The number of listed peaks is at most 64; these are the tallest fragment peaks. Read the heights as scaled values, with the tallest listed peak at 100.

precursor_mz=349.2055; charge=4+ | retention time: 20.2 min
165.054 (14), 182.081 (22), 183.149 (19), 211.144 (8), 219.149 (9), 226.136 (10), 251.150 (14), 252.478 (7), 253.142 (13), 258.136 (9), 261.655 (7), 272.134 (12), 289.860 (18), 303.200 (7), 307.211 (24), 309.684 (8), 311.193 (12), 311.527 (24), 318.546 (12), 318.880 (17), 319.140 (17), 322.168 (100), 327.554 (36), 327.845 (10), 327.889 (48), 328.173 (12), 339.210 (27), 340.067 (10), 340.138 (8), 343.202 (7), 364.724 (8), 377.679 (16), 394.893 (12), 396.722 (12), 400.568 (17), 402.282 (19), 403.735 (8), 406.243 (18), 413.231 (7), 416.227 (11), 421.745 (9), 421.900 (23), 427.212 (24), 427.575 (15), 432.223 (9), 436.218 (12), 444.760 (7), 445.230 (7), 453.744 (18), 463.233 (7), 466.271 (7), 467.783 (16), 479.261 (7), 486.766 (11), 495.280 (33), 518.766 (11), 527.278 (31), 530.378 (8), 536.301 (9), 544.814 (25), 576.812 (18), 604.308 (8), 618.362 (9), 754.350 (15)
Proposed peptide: IKVFNDM(ox)KVRK, confident
Modifications: oxidation on M7 | Calculated mass: 1392.7911 Da | Precursor mass error: +1.3 ppm | Bond coverage: 8 of 10 | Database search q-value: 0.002 | Observed mass: 1392.793 Da | Stretches of unproven order: V9-K11
Identified fragments:
307.21 → y_5-CH4SO^2
339.21 → y_5^2
364.72 → y_6-CH4SO^2
396.72 → y_6^2
402.28 → y_3
421.75 → y_7-CH4SO^2
427.58 → y_10^3
445.23 → y_7-NH3^2
453.74 → y_7^2
495.28 → y_8-CH4SO^2
518.77 → y_8-NH3^2
527.28 → y_8^2
530.38 → y_4
544.81 → y_9-CH4SO^2
576.81 → y_9^2

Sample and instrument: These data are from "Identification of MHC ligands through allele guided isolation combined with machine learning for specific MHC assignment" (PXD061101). The material is from Homo sapiens. Recorded for this sample: strain: LP-1; material: cell line MHC class I immunopeptides; extract: 35% acetonitrile C18 elution. Sample preparation did not include digestion with a protease. Acquisition details: instrument Q Exactive, fragmentation HCD.